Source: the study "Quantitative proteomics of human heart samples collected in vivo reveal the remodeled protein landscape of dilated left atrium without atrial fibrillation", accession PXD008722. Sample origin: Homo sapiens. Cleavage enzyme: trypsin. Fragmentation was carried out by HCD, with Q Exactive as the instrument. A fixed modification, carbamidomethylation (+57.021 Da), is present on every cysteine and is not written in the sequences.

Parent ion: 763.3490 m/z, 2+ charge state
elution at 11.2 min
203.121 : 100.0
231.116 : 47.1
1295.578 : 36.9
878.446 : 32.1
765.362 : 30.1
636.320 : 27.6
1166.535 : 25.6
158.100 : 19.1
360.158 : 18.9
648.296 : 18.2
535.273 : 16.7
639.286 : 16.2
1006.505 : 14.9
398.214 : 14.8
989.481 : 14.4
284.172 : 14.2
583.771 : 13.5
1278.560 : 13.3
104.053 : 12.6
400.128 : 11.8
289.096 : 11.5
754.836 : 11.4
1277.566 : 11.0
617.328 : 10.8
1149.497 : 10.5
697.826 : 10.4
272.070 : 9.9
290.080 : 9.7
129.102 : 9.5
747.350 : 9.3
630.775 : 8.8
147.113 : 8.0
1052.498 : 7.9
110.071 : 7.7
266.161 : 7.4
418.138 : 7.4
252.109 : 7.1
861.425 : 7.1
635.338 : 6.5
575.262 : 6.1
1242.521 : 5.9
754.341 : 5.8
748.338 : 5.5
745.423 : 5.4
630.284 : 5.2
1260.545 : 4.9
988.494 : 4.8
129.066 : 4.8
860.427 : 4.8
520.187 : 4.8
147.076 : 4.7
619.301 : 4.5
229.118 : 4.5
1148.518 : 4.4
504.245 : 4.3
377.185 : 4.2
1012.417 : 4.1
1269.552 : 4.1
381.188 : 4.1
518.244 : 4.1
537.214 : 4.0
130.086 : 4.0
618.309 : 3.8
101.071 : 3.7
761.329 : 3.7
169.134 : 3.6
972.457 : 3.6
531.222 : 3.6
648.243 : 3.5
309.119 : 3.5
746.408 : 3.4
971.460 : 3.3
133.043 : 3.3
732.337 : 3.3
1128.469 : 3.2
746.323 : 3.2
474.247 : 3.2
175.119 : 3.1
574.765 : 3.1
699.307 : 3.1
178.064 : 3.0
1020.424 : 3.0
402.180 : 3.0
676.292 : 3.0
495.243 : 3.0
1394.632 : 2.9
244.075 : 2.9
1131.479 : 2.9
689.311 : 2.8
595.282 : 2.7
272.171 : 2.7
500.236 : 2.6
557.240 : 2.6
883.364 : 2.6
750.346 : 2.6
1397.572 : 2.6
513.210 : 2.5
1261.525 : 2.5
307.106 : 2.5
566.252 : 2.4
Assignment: MVECQLETHNHK - high, 99%
PTMs: only the fixed ones
Chemical formula: C62H100N20O21S2
Residues the ladder does not order: none
Fragment annotation: a_2 at 203.121; b_2 at 231.116; y_10 at 1295.578; y_7 at 878.446; y_6 at 765.362; y_5 at 636.320; y_9 at 1166.535; b_3 at 360.158; y_10++ at 648.296; y_4 at 535.273; y_10-H2O++ at 639.286; y_8 at 1006.505; y_3 at 398.214; y_8-NH3 at 989.481; y_2 at 284.172; y_9++ at 583.771; y_10-NH3 at 1278.560; M immonium at 104.053; internal-ECQ-H2O at 400.128; internal-CQ at 289.096; parent-NH3++ at 754.836; y_10-H2O at 1277.566; y_11++ at 697.826; internal-EC-H2O at 272.070; internal-EC at 290.080; y_1-H2O at 129.102; y_6-H2O at 747.350; y_1 at 147.113; H immonium at 110.071; y_2-H2O at 266.161; internal-ECQ at 418.138; internal-HN at 252.109; y_7-NH3 at 861.425; y_9-NH3++ at 575.262; b_10 at 1242.521; parent-H2O++ at 754.341; y_6-NH3 at 748.338; y_8-H2O at 988.494; b_4 at 520.187; internal-VE at 229.118; y_9-H2O at 1148.518; y_3-NH3 at 381.188; y_4-NH3 at 518.244; y_1-NH3 at 130.086; y_5-H2O at 618.309; Q immonium at 101.071; b_6 at 761.329; internal-ECQL at 531.222; b_5 at 648.243; C(cam) immonium at 133.043; b_9 at 1128.469; y_9-H2O++ at 574.765; internal-CQL at 402.180; y_8-NH3++ at 495.243; y_11-NH3++ at 689.311